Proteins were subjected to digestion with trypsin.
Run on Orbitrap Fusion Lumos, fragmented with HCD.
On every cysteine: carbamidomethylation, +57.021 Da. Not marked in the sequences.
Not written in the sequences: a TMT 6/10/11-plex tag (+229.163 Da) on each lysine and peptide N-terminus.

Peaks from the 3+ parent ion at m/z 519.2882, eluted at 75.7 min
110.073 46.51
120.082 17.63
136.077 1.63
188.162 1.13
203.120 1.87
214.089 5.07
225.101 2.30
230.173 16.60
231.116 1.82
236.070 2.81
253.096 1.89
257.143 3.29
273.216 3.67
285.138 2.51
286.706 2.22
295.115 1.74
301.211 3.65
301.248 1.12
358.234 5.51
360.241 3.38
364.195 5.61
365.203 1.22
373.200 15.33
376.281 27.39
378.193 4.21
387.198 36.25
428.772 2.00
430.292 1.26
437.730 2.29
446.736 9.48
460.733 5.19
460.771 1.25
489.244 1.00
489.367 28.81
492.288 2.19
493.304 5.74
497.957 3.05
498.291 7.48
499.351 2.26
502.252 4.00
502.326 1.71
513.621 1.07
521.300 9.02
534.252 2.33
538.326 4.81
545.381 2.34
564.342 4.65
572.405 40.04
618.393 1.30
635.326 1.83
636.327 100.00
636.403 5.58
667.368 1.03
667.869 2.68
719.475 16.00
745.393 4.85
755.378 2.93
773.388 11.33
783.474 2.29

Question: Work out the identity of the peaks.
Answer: 376.281: y1 +K; 489.367: y2 +L; 636.403: y3 +M[Oxidation]; 783.474: y4 +F; 460.771: y5^2+ +H; 301.211: b1 +A; 358.234: b2 +G; 521.300: b3 +Y; 636.327: b4 +D; 773.388: b5 +H; 387.198: b5^2+; 460.733: b6^2+ +F; 534.252: b7^2+ +M[Oxidation]; 572.405: y3-CH4SO; 618.393: y3-H2O; 719.475: y4-CH4SO; 428.772: y5-CH4SO^2+; 755.378: b5-H2O; 378.193: b5-H2O^2+; 273.216: a1; 493.304: a3; 745.393: a5; 497.957: parent-CH4SO^3+; 225.101: int. DH-CO; 253.096: int. DH; 257.143: int. HF-CO; 285.138: int. HF; 295.115: int. FM[Oxidation]; 110.073: Imm-H; 120.082: Imm-F; 136.077: Imm-Y; 230.173: tag ion

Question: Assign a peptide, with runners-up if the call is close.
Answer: AGYDHFM[Oxidation]LK (0.99)